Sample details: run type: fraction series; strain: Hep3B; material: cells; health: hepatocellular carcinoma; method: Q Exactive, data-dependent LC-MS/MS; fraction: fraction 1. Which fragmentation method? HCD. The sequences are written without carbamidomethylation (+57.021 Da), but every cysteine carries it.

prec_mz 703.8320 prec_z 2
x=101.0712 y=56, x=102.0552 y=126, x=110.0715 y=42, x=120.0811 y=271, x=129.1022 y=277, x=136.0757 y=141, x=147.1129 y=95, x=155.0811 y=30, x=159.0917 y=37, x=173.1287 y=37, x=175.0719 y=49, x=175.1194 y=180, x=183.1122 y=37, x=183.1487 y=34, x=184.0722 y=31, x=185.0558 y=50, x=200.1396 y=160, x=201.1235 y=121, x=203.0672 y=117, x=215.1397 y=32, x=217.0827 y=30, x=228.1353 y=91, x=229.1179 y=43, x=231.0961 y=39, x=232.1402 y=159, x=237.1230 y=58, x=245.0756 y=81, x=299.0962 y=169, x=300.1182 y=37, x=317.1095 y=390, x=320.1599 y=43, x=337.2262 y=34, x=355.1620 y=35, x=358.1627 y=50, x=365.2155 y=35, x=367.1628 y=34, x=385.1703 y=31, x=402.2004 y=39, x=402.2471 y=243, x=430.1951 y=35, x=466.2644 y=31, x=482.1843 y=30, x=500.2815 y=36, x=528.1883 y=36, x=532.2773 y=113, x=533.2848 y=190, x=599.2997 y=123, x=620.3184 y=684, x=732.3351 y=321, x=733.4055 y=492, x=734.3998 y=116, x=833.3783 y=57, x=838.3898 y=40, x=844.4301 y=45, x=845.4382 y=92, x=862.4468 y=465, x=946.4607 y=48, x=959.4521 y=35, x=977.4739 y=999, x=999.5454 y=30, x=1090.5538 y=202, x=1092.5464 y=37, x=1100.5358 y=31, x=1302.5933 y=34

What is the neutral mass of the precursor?
First m/z − 1.00728, then × 2: 1405.649 Da.

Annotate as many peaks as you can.
175.1194 y1 +R, 232.1402 y2 +G, 402.2471 y4 +GL, 533.2848 y5 +M, 620.3184 y6 +S, 733.4055 y7 +L, 862.4468 y8 +E, 977.4739 y9 +D, 1090.5538 y10 +L, 203.0672 b2 +DS, 317.1095 b3 +N, 430.1951 b4 +L, 844.4301 y8-H2O, 959.4521 y9-H2O, 185.0558 b2-H2O, 299.0962 b3-H2O, 528.1883 b5-NH3, 175.0719 a2, 402.2004 a4, 173.1287 internal LS-CO, 183.1122 internal LS-H2O, 200.1396 internal NL-CO, 201.1235 internal LS, 217.0827 internal DE-CO, 228.1353 internal NL, 229.1179 internal LD, 245.0756 internal DE, 358.1627 internal LDE, 102.0552 immonium E

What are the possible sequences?
DSNLDELSMGLGR (confidence 99%)

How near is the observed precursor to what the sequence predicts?
Theoretical m/z = 703.8326, thus error = -0.9 ppm.

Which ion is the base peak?
Ion y9 is the peak at m/z 977.4739: the last 9 residues (DELSMGLGR), charge 1+.

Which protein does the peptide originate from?
Synaptosomal-associated protein 29 (SNAP29, O95721), residues 203 to 215.